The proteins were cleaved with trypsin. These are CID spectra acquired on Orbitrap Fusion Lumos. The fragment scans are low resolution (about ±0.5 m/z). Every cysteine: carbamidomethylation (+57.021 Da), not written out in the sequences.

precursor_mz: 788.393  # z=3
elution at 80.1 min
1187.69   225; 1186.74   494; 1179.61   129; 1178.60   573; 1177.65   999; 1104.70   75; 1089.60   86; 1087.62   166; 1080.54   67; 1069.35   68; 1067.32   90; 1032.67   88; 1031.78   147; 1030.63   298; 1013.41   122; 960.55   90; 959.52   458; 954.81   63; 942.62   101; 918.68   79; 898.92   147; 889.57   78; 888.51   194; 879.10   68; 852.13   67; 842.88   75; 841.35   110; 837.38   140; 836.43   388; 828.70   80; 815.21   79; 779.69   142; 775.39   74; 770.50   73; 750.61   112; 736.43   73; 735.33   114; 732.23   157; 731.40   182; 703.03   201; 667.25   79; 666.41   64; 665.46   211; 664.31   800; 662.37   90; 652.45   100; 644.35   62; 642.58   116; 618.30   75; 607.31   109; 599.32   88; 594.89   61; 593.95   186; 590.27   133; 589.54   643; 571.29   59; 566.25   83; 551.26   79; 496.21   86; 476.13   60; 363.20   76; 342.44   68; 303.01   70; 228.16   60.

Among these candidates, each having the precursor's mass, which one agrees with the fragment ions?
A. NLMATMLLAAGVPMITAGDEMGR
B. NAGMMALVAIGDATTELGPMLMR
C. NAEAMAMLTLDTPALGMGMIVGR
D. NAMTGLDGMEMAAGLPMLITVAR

The answer is NLMATMLLAAGVPMITAGDEMGR, option A. The b and y ions that match come to 18 for A, 1 for B, 3 for C and 7 for D.

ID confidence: 0.99
Assigned peaks: y11 (1177.65), y6 (664.31), y11^2+ (589.54), y11 iso1 (1178.60), b12 (1186.74), b9 (959.52), y8 (836.43), b10 (1030.63), b12 iso1 (1187.69), y6 iso1 (665.46), y14^2+ (703.03), b8 (888.51), b12^2+ (593.95), b11 (1087.62), b10 iso1 (1031.78), y8 iso1 (837.38), y5-17 (590.27), b13^2+ (642.58), y7 (735.33), y5 (607.31), b9-17 (942.62), b6 (662.37), b9 iso1 (960.55), y13^2+ (667.25), b16^2+ (815.21), b8 iso1 (889.57), y3 (363.20), b7 (775.39), b18^2+ (879.10), y10 (1080.54), b6-18 (644.35), b2 (228.16)